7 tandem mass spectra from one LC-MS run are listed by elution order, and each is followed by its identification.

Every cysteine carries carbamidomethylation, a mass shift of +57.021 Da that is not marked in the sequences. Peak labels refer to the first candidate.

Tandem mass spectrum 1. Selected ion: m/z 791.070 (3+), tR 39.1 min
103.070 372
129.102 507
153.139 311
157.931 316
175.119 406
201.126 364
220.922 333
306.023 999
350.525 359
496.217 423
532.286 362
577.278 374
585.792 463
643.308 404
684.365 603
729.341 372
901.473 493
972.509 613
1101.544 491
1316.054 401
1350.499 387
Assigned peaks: 175.119 y1 +R; 532.286 y4 +QQT; 901.473 y7 +LQQ; 972.509 y8 +A; 1101.544 y9 +E; 684.365 b6; 585.792 b10^2; 643.308 y5-17; 577.278 b10-17^2
Peptide: DRELGLKNEDVEALQQQQTR as its M+1 isotope (fairly high, 90%)

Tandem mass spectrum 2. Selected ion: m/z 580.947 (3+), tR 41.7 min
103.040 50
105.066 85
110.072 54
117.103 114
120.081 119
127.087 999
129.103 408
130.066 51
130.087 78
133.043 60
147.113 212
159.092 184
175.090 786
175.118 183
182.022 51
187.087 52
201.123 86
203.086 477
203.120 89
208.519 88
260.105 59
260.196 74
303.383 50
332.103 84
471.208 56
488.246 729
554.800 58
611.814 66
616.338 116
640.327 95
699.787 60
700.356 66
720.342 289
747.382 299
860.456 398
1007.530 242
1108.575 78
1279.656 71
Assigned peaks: 175.118 y1 +R; 488.246 y4 +PSE; 616.338 y5 +K; 747.382 y6 +M; 860.456 y7 +L; 1007.530 y8 +F; 1108.575 y9 +T; 554.800 y9^2; 611.814 y10^2 +N; 1279.656 y11 +G; 640.327 y11^2; 720.342 y12^2 +C; 203.086 b2 +AM; 175.090 a2; 260.105 int VC; 332.103 int CGN; 120.081 F immonium; 133.043 C(cam) immonium
Peptide: AMVCGNTFLMKPSER (high, 99%)
Cleavage: one end was not made by the enzyme

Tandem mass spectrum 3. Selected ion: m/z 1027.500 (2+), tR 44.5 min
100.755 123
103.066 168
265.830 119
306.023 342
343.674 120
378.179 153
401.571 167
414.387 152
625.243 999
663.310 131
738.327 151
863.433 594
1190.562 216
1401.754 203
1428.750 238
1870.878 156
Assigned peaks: 378.179 y3 +CAK; 625.243 y5 +SC; 738.327 y6 +I; 1190.562 y10; 663.310 b6; 863.433 b8 +LS; 1428.750 b13
Peptide: GRYTANLSPQNLISCCAK as its M+1 isotope (fairly high, 90%)

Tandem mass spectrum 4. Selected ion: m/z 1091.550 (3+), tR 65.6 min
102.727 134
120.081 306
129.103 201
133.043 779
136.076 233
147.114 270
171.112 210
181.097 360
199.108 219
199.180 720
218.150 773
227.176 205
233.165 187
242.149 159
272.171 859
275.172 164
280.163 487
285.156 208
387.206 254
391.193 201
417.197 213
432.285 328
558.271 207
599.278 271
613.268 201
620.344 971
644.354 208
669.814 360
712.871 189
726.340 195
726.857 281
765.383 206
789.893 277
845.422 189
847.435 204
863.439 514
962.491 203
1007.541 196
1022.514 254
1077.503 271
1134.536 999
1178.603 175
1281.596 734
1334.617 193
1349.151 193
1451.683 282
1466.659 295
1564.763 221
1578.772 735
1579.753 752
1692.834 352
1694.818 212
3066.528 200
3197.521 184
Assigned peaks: 147.114 y1 +K; 218.150 y2 +A; 432.285 y4 +TI; 620.344 y6 +GM; 863.439 y8 +QD; 962.491 y9 +V; 1134.536 y11 +GD; 1281.596 y12 +F; 1578.772 y15 +PTV; 789.893 y15^2; 227.176 b2 +LL; 387.206 b3 +C; 558.271 b6 +GGG; 1451.683 b14; 1564.763 b15 +I; 1692.834 b16 +Q; 129.103 y1-18; 845.422 y8-18; 199.180 a2; 171.112 int GI; 181.097 int PT-18; 199.108 int PT; 242.149 int IQ; 285.156 int GGGI; 120.081 F immonium; 133.043 C(cam) immonium; 136.076 Y immonium
Peptide: LLCGGGIAADRGYFIQPTVFGDVQDGMTIAK as its M+2 isotope (fairly high, 85%)

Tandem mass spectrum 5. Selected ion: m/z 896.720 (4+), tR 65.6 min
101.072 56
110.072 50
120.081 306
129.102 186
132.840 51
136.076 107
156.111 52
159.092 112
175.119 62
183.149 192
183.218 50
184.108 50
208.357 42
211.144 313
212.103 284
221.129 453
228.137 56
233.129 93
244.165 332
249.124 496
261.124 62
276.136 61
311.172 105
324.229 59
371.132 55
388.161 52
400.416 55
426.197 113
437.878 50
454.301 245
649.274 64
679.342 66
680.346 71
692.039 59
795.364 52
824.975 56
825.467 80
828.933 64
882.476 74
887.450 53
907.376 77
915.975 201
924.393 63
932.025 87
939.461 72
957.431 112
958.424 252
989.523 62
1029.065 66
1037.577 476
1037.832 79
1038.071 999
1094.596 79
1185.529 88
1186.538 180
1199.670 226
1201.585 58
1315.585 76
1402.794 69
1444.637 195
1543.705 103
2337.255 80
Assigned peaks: 244.165 y2 +PK; 454.301 y4 +PL; 1402.794 y13; 824.975 y15^2 +FV; 882.476 y16^2 +D; 932.025 y17^2 +V; 989.523 y18^2 +N[Deamidated]; 1038.071 y19^2 +P; 1094.596 y20^2 +L; 1199.670 y22^2 +PL; 388.161 b3 +NSW; 649.274 b5 +NF; 924.393 b7 +QF; 129.102 y1-18; 1029.065 y19-18^2; 371.132 b3-17; 907.376 b7-17; 324.229 int PLL; 101.072 Q immonium; 110.072 H immonium; 120.081 F immonium; 136.076 Y immonium; 159.092 W immonium
Peptide: NSWNFQFPYPLLPN[Deamidated]VDFVGGLHCKPAKPLPK as its M+2 isotope (fairly high, 90%)

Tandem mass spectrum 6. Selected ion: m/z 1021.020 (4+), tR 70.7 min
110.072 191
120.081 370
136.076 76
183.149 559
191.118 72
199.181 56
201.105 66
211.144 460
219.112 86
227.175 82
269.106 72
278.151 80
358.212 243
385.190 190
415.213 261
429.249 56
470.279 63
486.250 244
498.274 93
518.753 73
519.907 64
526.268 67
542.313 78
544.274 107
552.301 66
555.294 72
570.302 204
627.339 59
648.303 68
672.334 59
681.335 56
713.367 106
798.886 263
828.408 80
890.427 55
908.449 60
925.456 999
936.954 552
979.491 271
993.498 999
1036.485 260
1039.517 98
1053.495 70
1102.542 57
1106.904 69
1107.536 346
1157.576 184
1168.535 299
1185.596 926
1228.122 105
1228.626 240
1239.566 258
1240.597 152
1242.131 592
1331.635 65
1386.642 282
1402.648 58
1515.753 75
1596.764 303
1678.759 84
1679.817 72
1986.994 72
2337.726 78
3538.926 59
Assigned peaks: 278.151 y2 +MK; 415.213 y3 +H; 486.250 y4 +A; 713.367 y6 +NI; 828.408 y7 +D; 925.456 y8 +P; 1053.495 y9 +Q; 1168.535 y10 +D; 1239.566 y11 +A; 1386.642 y12 +F; 1596.764 y14 +PL; 798.886 y14^2; 219.112 b2 +AF; 570.302 b5 +ITH; 1039.517 b11; 1331.635 b13 +YE; 1402.648 b14 +A; 1515.753 b15 +I; 908.449 b17^2 +YH; 936.954 b18^2 +G; 993.498 b19^2 +I; 1107.536 b21^2 +PM; 1185.596 b23^2 +VG; 1242.131 b24^2 +I; 1036.485 y9-17; 518.753 y9-17^2; 201.105 b2-18; 552.301 b5-18; 191.118 a2; 183.149 int IP-28; 211.144 int IP; 269.106 int HM; 358.212 int PLF; 385.190 int PMVG; 429.249 int PLFA; 498.274 int PMVGI; 544.274 int PLFAD; 648.303 int PDNIAH; 672.334 int PLFADQ; 110.072 H immonium; 120.081 F immonium; 136.076 Y immonium
Peptide: AFITHGGANGIYEAIYHGIPMVGIPLFADQPDNIAHMK as its M+2 isotope (high, 99%)

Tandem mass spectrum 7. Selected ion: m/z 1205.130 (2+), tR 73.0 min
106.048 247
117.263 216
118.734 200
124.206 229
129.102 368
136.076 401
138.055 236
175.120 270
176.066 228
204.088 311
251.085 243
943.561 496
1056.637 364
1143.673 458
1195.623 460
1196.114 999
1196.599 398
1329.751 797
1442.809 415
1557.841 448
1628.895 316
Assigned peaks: 175.120 y1 +R; 943.561 y9; 1056.637 y10 +L; 1143.673 y11 +S; 1329.751 y12 +W; 1442.809 y13 +I; 1557.841 y14 +D; 1628.895 y15 +A; 1195.623 p-18^2; 1196.114 p-17^2; 136.076 Y immonium
Peptide: QSAYDSKADIWSLGITAIELAR as its M+1 isotope (fairly high, 90%)

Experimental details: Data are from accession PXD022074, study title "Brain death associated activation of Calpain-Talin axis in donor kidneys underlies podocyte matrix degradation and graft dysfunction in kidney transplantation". In terms of species, the sample is from Homo sapiens. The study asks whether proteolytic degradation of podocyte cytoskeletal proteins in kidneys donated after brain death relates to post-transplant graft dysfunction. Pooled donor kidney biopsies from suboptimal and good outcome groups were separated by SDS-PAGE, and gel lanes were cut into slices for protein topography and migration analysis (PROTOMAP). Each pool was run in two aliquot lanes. The sample: run type: fraction series; material: kidney cortex biopsy, pooled; fraction: gel slice 13. Proteins were subjected to digestion with trypsin. Spectrometer: Q Exactive HF.